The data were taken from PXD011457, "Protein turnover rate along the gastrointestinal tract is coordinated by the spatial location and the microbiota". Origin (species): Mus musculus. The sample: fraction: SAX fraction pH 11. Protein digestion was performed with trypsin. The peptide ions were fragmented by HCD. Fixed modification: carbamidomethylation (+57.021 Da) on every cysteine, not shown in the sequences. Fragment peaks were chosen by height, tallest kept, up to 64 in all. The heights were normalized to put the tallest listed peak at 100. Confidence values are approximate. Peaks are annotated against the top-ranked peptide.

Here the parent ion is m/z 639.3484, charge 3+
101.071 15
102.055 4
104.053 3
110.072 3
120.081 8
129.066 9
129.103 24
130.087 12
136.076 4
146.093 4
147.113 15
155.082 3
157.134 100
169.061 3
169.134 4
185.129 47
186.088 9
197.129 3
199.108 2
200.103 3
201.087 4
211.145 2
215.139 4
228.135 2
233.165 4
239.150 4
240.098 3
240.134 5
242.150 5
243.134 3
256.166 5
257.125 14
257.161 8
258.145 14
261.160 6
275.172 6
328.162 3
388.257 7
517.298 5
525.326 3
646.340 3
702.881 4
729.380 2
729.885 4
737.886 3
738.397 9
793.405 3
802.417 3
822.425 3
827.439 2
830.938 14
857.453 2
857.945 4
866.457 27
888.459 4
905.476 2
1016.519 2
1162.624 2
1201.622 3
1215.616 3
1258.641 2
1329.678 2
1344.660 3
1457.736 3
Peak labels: 147.113 is y_1, 275.172 is y_2, 388.257 is y_3, 517.298 is y_4, 646.340 is y_5, 905.476 is y_7, 1162.624 is y_9, 702.881 is y_11++, 738.397 is y_12++, 830.938 is y_14++, 866.457 is y_15++, 185.129 is b_2, 256.166 is b_3, 129.103 is y_1-H2O, 130.087 is y_1-NH3, 257.161 is y_2-H2O, 258.145 is y_2-NH3, 729.885 is y_12-NH3++, 822.425 is y_14-NH3++, 857.453 is y_15-H2O++, 857.945 is y_15-NH3++, 157.134 is a_2, 129.066 is AG internal, 186.088 is GQ internal, 197.129 is LT-H2O internal, 200.103 is QA internal, 201.087 is AE internal, 215.139 is LT internal, 242.150 is LQ internal, 243.134 is EL internal, 257.125 is AGQ internal, 328.162 is AGQA internal, 101.071 is Imm-Q, 102.055 is Imm-E, 104.053 is Imm-M
Rank 1: ALAGQAELTRKMEELQK (99%)
Mods: none | Molecular formula: C81H142N24O27S | Calculated monoisotopic mass: 1915.0197 Da | Explained intensity: 80% | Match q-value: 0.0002 | Protein match: Cingulin (Cgn, P59242) | Taxon: Mus musculus | Order not shown by the fragments: A1-L2, G4-Q5, E7-L8, T9-R10, K11-M12